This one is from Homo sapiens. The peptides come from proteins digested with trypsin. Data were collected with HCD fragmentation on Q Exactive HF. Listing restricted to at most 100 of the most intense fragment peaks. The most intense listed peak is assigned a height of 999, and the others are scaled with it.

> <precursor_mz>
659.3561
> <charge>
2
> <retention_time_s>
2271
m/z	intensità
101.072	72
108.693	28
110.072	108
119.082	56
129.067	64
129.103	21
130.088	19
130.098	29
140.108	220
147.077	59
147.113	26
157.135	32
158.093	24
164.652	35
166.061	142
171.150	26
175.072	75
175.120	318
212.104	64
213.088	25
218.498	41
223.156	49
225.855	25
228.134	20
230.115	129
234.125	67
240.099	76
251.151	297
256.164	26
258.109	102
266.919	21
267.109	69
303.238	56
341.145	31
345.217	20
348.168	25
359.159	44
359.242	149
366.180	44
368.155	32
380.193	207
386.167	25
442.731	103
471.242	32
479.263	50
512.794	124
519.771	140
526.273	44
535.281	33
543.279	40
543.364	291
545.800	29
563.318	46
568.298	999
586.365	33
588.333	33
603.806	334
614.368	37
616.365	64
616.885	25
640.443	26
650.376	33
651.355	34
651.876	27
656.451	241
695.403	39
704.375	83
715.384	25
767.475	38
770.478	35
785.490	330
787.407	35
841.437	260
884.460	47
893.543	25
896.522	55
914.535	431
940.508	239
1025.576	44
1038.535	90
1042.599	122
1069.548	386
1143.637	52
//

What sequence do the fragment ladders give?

The neutral mass is 1316.698 Da for the 2+ precursor at m/z 659.3561.

For the y series, read from the C-terminus and start from water plus a proton (19.018):
y1 175.120: +156.102 = R
y? 359.242: +184.122 = a gap that fits A + L/I (order open)
y? 543.364: +184.122 = a gap that fits A + L/I (order open)
y? 656.451: +113.087 = L/I
y? 785.490: +129.039 = E
y? 914.535: +129.045 = E
y? 1042.599: +128.064 = Q
y? 1143.637: +101.038 = T
Beyond the last y ion, up to the whole peptide (MH+): 174.07 = tentatively S + S

Putting the steps together: [174.07 Da]TQEEL[184.122 Da][184.122 Da]R. This is not a full sequence. Each L may be isoleucine.

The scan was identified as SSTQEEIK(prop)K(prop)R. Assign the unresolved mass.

- SS: calculated 174.064, observed 174.07
- K(prop): calculated 184.121, observed 184.122
- K(prop): calculated 184.121, observed 184.122
Calculated mass 1316.694 Da; observed 1316.698 Da.

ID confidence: 0.90
Fragment assignments: 175.120 = y1, 359.242 = y2, 543.364 = y3, 656.451 = y4, 785.490 = y5, 914.535 = y6, 1042.599 = y7, 1143.637 = y8, 175.072 = b2, 158.093 = y1-NH3, 767.475 = y5-H2O, 896.522 = y6-H2O, 1025.576 = y7-NH3, 512.794 = y7-H2O++, 563.318 = y8-H2O++, 258.109 = b3-H2O, 386.167 = b4-H2O, 147.077 = a2, 341.145 = TQE-H2O internal, 359.159 = TQE internal, 101.072 = immonium Q